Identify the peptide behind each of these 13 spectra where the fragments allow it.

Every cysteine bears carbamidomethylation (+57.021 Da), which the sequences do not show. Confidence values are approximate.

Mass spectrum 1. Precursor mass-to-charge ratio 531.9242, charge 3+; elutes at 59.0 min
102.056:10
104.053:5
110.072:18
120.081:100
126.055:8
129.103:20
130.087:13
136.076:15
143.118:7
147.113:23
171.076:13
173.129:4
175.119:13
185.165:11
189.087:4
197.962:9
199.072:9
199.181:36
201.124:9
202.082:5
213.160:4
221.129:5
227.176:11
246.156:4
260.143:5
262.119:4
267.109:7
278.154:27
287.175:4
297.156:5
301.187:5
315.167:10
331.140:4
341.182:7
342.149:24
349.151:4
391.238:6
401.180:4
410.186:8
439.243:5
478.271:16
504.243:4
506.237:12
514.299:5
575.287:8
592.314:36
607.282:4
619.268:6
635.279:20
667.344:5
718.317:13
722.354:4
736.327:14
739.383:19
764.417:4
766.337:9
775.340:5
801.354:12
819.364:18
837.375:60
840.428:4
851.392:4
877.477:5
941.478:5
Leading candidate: (+42.01)-SSGIHETTFNSIMK
Match probability: 99%
What each peak is:
147.113 → y(1) +K
278.154 → y(2) +M
391.238 → y(3) +I
478.271 → y(4) +S
592.314 → y(5) +N
739.383 → y(6) +F
840.428 → y(7) +T
941.478 → y(8) +T
129.103 → y(1)-H2O
130.087 → y(1)-NH3
260.143 → y(2)-H2O
575.287 → y(5)-NH3
722.354 → y(6)-NH3
199.072 → b(2)-H2O
506.237 → b(5)-H2O
635.279 → b(6)-H2O
736.327 → b(7)-H2O
837.375 → b(8)-H2O
102.056 → a(1)
189.087 → a(2)
173.129 → internal-SI-CO
201.124 → internal-SI
202.082 → internal-NS
262.119 → internal-FN
267.109 → internal-HE
297.156 → internal-NSI-H2O
315.167 → internal-NSI
331.140 → internal-FNS-H2O
349.151 → internal-FNS
104.053 → imm. M
110.072 → imm. H
120.081 → imm. F

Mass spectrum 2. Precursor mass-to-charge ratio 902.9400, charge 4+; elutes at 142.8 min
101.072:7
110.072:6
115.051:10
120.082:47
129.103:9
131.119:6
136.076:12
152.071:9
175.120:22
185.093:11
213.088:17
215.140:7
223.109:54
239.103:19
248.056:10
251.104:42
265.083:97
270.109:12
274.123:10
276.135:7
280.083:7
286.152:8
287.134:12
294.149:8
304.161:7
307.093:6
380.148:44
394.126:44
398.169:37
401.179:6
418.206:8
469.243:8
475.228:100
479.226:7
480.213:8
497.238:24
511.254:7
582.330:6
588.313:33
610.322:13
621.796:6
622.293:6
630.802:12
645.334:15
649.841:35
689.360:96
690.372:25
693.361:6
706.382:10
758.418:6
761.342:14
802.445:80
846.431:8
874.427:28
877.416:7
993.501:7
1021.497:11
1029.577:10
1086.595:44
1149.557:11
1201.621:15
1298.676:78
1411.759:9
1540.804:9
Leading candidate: (+42.01)-FEQEMVRAAASSSPERSYELPDGQVITIGNER
Match probability: 90%
What each peak is:
175.120 → y(1) +R
304.161 → y(2) +E
418.206 → y(3) +N
475.228 → y(4) +G
588.313 → y(5) +I
689.360 → y(6) +T
802.445 → y(7) +I
1029.577 → y(9) +QV
1086.595 → y(10) +G
1201.621 → y(11) +D
1298.676 → y(12) +P
649.841 → y(12)++
1411.759 → y(13) +L
706.382 → y(13)++
1540.804 → y(14) +E
286.152 → y(2)-H2O
287.134 → y(2)-NH3
401.179 → y(3)-NH3
185.093 → internal-SP
213.088 → internal-PD
215.140 → internal-IT
223.109 → internal-SY-CO
251.104 → internal-SY
270.109 → internal-PDG
380.148 → internal-SYE
398.169 → internal-PDGQ
497.238 → internal-PDGQV
610.322 → internal-PDGQVI
101.072 → imm. Q
120.082 → imm. F
136.076 → imm. Y

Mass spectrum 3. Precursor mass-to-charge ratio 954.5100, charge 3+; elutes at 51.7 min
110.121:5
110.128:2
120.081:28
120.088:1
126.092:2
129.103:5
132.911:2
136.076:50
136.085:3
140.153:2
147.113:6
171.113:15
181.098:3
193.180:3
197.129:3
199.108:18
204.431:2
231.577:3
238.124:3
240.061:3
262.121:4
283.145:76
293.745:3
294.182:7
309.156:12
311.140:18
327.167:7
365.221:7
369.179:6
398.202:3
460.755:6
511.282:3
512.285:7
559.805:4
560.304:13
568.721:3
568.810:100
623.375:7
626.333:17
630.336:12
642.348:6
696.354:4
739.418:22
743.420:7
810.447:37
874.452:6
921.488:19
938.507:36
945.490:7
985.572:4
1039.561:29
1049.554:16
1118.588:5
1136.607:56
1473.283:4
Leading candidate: SFWRGNLANVIRYFPTQALNFAFK via the M+1 peak
Match probability: 90%
What each peak is:
147.113 → y(1) +K
294.182 → y(2) +F
365.221 → y(3) +A
512.285 → y(4) +F
626.333 → y(5) +N
739.418 → y(6) +L
810.447 → y(7) +A
938.507 → y(8) +Q
1039.561 → y(9) +T
1136.607 → y(10) +P
568.810 → y(10)++
642.348 → y(11)++ +F
129.103 → y(1)-H2O
921.488 → y(8)-NH3
511.282 → y(9)-H2O++
1118.588 → y(10)-H2O
559.805 → y(10)-H2O++
560.304 → y(10)-NH3++
171.113 → internal-PT-CO
181.098 → internal-PT-H2O
199.108 → internal-PT
262.121 → internal-NF
283.145 → internal-YF-CO
309.156 → internal-PTQ-H2O
311.140 → internal-YF
327.167 → internal-PTQ
398.202 → internal-PTQA
120.081 → imm. F
136.076 → imm. Y

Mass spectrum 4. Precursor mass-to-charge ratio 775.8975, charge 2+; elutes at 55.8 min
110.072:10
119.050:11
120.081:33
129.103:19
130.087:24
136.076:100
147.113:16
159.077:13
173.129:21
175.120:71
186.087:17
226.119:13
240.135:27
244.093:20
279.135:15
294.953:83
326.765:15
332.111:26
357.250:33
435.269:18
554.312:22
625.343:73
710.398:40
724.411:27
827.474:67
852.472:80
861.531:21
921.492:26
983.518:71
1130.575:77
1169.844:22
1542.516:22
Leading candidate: VTGYFMQVAHLER
Match probability: 99%
What each peak is:
175.120 → y(1) +R
554.312 → y(4) +HLE
625.343 → y(5) +A
724.411 → y(6) +V
852.472 → y(7) +Q
983.518 → y(8) +M
1130.575 → y(9) +F
240.135 → b(3)-H2O
173.129 → a(2)
159.077 → internal-TG
110.072 → imm. H
120.081 → imm. F
136.076 → imm. Y

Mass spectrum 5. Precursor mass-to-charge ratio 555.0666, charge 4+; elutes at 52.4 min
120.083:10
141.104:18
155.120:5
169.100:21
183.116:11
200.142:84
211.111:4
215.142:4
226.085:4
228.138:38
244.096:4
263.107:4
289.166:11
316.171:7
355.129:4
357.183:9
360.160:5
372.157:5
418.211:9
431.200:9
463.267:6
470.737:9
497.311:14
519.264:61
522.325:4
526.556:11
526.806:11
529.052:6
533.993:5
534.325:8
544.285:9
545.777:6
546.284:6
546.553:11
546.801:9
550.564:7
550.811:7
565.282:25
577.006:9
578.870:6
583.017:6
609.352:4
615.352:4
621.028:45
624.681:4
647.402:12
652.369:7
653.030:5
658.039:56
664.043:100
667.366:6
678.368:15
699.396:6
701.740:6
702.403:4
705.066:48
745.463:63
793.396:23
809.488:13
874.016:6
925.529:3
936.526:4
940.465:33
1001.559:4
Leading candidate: RALLFVPRRAPFDLFENR
Match probability: 90%
What each peak is:
289.166 → y(2) +NR
418.211 → y(3) +E
565.282 → y(4) +F
678.368 → y(5) +L
793.396 → y(6) +D
940.465 → y(7) +F
470.737 → y(7)++
519.264 → y(8)++ +P
664.043 → y(16)+++
545.777 → y(9)-H2O++
316.171 → internal-APF
360.160 → internal-PFD
431.200 → internal-APFD
120.083 → imm. F
546.284 → y(9)-H2O++ iso1

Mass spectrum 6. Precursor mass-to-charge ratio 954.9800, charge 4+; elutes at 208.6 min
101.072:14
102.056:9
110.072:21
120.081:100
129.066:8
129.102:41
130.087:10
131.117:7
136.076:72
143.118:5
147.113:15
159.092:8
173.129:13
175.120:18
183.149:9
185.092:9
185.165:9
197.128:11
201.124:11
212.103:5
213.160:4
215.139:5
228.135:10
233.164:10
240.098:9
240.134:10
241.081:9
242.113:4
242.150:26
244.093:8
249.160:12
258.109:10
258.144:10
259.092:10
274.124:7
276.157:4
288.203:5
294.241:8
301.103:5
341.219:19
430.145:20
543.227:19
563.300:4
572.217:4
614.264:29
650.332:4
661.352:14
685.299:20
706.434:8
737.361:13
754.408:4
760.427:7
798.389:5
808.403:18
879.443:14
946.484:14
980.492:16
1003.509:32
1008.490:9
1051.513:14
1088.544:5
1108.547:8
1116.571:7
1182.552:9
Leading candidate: REIVRDIKEKLCYVALDFEQEMATAASSSSLEK
Match probability: 90%
What each peak is:
147.113 → y(1) +K
276.157 → y(2) +E
563.300 → y(5) +SSL
650.332 → y(6) +S
737.361 → y(7) +S
808.403 → y(8) +A
879.443 → y(9) +A
980.492 → y(10) +T
1051.513 → y(11) +A
1182.552 → y(12) +M
946.484 → b(23)+++
129.102 → y(1)-H2O
130.087 → y(1)-NH3
258.144 → y(2)-H2O
101.072 → imm. Q
102.056 → imm. E
120.081 → imm. F
136.076 → imm. Y

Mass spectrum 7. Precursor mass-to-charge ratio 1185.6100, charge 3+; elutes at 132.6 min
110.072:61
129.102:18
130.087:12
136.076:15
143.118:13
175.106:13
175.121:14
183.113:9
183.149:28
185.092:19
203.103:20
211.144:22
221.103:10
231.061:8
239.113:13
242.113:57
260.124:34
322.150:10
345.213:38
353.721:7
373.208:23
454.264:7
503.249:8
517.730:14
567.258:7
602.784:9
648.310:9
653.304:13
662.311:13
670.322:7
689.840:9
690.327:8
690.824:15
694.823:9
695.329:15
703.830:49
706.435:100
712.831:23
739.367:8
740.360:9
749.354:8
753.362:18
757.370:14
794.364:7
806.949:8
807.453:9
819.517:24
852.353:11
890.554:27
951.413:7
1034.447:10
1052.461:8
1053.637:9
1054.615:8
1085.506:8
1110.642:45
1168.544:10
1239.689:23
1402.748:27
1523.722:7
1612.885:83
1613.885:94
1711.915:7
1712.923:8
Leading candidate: ASGRTTGIVMDSGDGVTHTVPIYEGYALPHAILR
Match probability: 90%
What each peak is:
175.121 → y(1) +R
706.435 → y(6)
353.721 → y(6)++
819.517 → y(7) +L
890.554 → y(8) +A
1053.637 → y(9) +Y
1110.642 → y(10) +G
1239.689 → y(11) +E
1402.748 → y(12) +Y
1612.885 → y(14) +PI
806.949 → y(14)++
345.213 → y(6)-NH3++
794.364 → b(17)-H2O++
242.113 → internal-TTG-H2O
260.124 → internal-TTG
373.208 → internal-TTGI
503.249 → internal-PIYE
110.072 → imm. H
136.076 → imm. Y
807.453 → y(14)++ iso1
1613.885 → y(14) iso1

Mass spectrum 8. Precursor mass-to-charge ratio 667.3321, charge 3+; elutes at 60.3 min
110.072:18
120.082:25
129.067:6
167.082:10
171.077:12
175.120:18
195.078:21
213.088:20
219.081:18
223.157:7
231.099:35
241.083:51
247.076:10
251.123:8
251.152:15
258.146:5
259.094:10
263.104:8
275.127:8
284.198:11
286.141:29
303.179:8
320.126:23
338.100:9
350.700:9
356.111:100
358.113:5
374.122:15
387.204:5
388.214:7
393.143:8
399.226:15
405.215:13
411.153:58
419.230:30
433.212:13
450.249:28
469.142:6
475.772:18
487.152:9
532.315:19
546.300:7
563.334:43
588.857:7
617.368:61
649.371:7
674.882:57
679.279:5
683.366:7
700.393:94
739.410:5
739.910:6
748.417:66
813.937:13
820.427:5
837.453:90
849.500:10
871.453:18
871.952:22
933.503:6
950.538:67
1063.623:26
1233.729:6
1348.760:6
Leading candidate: EEDMFDGLILHHLFQR
Match probability: 99%
What each peak is:
175.120 → y(1) +R
303.179 → y(2) +Q
450.249 → y(3) +F
563.334 → y(4) +L
700.393 → y(5) +H
350.700 → y(5)++
837.453 → y(6) +H
419.230 → y(6)++
950.538 → y(7) +L
475.772 → y(7)++
1063.623 → y(8) +I
532.315 → y(8)++
588.857 → y(9)++ +L
1233.729 → y(10) +G
617.368 → y(10)++
1348.760 → y(11) +D
674.882 → y(11)++
748.417 → y(12)++ +F
813.937 → y(13)++ +M
871.453 → y(14)++ +D
259.094 → b(2) +EE
374.122 → b(3) +D
683.366 → y(5)-NH3
820.427 → y(6)-NH3
933.503 → y(7)-NH3
739.410 → y(12)-H2O++
739.910 → y(12)-NH3++
241.083 → b(2)-H2O
356.111 → b(3)-H2O
487.152 → b(4)-H2O
231.099 → a(2)
219.081 → internal-DM-CO
223.157 → internal-LH-CO
247.076 → internal-DM
251.152 → internal-LH
263.104 → internal-FD
275.127 → internal-HH
284.198 → internal-GLI
286.141 → internal-DGL
320.126 → internal-FDG
388.214 → internal-LHH
399.226 → internal-DGLI
433.212 → internal-FDGL
110.072 → imm. H
120.082 → imm. F
871.952 → y(14)++ iso1

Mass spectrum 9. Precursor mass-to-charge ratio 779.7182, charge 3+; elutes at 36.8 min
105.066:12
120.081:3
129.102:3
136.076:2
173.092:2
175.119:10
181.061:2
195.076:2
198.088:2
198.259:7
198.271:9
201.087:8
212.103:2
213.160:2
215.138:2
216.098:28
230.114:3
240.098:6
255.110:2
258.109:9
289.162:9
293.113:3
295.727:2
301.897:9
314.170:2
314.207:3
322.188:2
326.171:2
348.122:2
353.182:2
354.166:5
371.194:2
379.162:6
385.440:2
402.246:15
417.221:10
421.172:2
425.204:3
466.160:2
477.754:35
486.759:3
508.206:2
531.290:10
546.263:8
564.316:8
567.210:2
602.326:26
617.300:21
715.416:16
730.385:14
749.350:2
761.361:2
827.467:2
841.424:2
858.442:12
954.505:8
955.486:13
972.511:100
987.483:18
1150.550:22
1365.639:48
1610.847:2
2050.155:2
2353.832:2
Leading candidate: TQLLNNMRSQYEQLAEQNR via the M+1 peak
Match probability: 90%
What each peak is:
175.119 → y(1) +R
289.162 → y(2) +N
417.221 → y(3) +Q
546.263 → y(4) +E
617.300 → y(5) +A
730.385 → y(6) +L
858.442 → y(7) +Q
987.483 → y(8) +E
1150.550 → y(9) +Y
1365.639 → y(11) +SQ
230.114 → b(2) +TQ
841.424 → y(7)-NH3
212.103 → b(2)-H2O
326.171 → b(3)-NH3
314.170 → internal-LAE
353.182 → internal-EQL-H2O
371.194 → internal-EQL
379.162 → internal-SQY
421.172 → internal-QYE
508.206 → internal-SQYE
136.076 → imm. Y

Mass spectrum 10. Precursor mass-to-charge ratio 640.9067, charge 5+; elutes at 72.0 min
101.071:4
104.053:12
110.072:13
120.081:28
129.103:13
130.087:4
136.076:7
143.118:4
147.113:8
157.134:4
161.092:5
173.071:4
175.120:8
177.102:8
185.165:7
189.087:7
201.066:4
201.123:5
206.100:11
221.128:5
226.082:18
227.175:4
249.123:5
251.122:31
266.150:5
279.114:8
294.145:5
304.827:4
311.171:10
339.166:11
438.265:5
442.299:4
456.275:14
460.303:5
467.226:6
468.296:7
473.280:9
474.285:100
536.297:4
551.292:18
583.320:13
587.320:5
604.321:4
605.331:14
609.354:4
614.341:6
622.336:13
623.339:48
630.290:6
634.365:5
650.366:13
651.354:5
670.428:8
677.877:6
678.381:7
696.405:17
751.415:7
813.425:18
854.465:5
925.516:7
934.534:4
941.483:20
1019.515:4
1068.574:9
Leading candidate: MFTSESVGEGHPDKICDQISDAVLDAHLK via the M+1 peak
Match probability: 90%
What each peak is:
147.113 → y(1) +K
468.296 → y(4) +AHL
583.320 → y(5) +D
696.405 → y(6) +L
1068.574 → y(10)
1019.515 → y(18)++
279.114 → b(2) +MF
129.103 → y(1)-H2O
130.087 → y(1)-NH3
678.381 → y(6)-H2O
251.122 → a(2)
101.071 → imm. Q
104.053 → imm. M
110.072 → imm. H
120.081 → imm. F

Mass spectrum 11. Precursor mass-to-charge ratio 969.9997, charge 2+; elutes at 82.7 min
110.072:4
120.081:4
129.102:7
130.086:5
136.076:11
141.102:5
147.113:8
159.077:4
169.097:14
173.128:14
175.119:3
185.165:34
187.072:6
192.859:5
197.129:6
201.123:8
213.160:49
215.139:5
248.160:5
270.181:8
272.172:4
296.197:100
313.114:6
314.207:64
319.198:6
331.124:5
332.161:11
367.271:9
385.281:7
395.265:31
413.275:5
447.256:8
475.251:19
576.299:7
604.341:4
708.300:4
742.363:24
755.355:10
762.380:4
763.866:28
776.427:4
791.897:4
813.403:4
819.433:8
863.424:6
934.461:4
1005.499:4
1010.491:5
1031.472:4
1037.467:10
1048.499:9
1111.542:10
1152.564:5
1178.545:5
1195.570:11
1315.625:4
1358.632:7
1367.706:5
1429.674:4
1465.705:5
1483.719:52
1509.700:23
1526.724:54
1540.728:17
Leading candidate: VITVPAYFNDSQRQ(+0.98)ATK
Match probability: 70%
Could also be: VITVPAYFNDSQ(+0.98)RQATK (20%)
What each peak is under the best match:
147.113 → y(1) +K
248.160 → y(2) +T
319.198 → y(3) +A
604.341 → y(5) +RQ(+0.98)
819.433 → y(7) +SQ
934.461 → y(8) +D
1048.499 → y(9) +N
1195.570 → y(10) +F
1358.632 → y(11) +Y
1429.674 → y(12) +A
1526.724 → y(13) +P
763.866 → y(13)++
813.403 → y(14)++ +V
213.160 → b(2) +VI
314.207 → b(3) +T
413.275 → b(4) +V
129.102 → y(1)-H2O
130.086 → y(1)-NH3
1031.472 → y(9)-NH3
1178.545 → y(10)-NH3
1509.700 → y(13)-NH3
755.355 → y(13)-NH3++
296.197 → b(3)-H2O
395.265 → b(4)-H2O
185.165 → a(2)
385.281 → a(4)
141.102 → internal-PA-CO
169.097 → internal-PA
173.128 → internal-TV-CO
197.129 → internal-VP
201.123 → internal-TV
215.139 → internal-IT
313.114 → internal-DSQ-H2O
331.124 → internal-DSQ
332.161 → internal-PAY
708.300 → internal-PAYFND
120.081 → imm. F
136.076 → imm. Y

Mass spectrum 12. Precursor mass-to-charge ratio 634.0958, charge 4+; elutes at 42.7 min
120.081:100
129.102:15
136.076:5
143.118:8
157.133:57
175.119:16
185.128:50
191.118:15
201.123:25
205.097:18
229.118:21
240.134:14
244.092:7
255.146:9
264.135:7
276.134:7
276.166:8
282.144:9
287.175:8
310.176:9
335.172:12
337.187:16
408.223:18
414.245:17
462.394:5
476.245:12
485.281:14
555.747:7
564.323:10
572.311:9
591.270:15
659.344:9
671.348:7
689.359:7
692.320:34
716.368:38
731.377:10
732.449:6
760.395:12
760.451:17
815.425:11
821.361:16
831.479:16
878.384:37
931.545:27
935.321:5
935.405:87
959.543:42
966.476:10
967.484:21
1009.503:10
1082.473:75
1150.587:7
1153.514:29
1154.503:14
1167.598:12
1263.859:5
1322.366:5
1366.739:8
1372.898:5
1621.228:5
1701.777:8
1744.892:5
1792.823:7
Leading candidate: KRILSLLEGQ(+0.98)KIAFGGETDEATR
Match probability: 85%
Could also be: KRILSLLEGQKIAFGGETDEATR via the M+1 peak (5%)
What each peak is under the best match:
175.119 → y(1) +R
276.166 → y(2) +T
476.245 → y(4) +EA
591.270 → y(5) +D
692.320 → y(6) +T
821.361 → y(7) +E
878.384 → y(8) +G
935.405 → y(9) +G
1082.473 → y(10) +F
1153.514 → y(11) +A
244.092 → internal-GGE
276.134 → internal-AFG
120.081 → imm. F
Probably mixed in: AAPRPAPVAQPPAAAPPSAVGSSAAAPR (4+), giving b(3) 240.134, y(4) 414.245, y(5) 485.281, b(6) 564.323, y(6) 572.311, y(7) 659.344, y(8) 716.368, b(8) 760.451, b(9) 831.479, b(10) 959.543

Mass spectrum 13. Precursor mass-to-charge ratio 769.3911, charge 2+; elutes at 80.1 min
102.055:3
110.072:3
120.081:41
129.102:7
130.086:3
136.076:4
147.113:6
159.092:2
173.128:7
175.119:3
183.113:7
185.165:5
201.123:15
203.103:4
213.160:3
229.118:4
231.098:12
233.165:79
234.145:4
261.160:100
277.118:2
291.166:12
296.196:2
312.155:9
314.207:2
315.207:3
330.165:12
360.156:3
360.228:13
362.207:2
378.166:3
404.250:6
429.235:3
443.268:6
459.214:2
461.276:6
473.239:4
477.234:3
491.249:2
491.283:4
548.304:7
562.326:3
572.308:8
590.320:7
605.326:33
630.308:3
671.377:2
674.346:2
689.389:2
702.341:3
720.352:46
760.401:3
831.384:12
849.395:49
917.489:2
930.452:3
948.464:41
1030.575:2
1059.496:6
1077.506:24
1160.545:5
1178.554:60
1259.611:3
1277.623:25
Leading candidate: FLVTEVEN(+0.98)GGSLGSK
Match probability: 99%
What each peak is:
147.113 → y(1) +K
234.145 → y(2) +S
291.166 → y(3) +G
404.250 → y(4) +L
491.283 → y(5) +S
548.304 → y(6) +G
605.326 → y(7) +G
720.352 → y(8) +N(+0.98)
849.395 → y(9) +E
948.464 → y(10) +V
1077.506 → y(11) +E
1178.554 → y(12) +T
1277.623 → y(13) +V
261.160 → b(2) +FL
360.228 → b(3) +V
461.276 → b(4) +T
590.320 → b(5) +E
689.389 → b(6) +V
129.102 → y(1)-H2O
130.086 → y(1)-NH3
702.341 → y(8)-H2O
831.384 → y(9)-H2O
930.452 → y(10)-H2O
1059.496 → y(11)-H2O
1160.545 → y(12)-H2O
1259.611 → y(13)-H2O
630.308 → y(13)-H2O++
443.268 → b(4)-H2O
572.308 → b(5)-H2O
671.377 → b(6)-H2O
233.165 → a(2)
562.326 → a(5)
173.128 → internal-VT-CO
183.113 → internal-VT-H2O
185.165 → internal-LV-CO
201.123 → internal-VT
203.103 → internal-TE-CO
213.160 → internal-LV
229.118 → internal-EV
231.098 → internal-TE
296.196 → internal-LVT-H2O
312.155 → internal-VTE-H2O
314.207 → internal-LVT
330.165 → internal-VTE
429.235 → internal-VTEV
102.055 → imm. E
120.081 → imm. F

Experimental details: Sample origin: Homo sapiens. Which fragmentation method? HCD.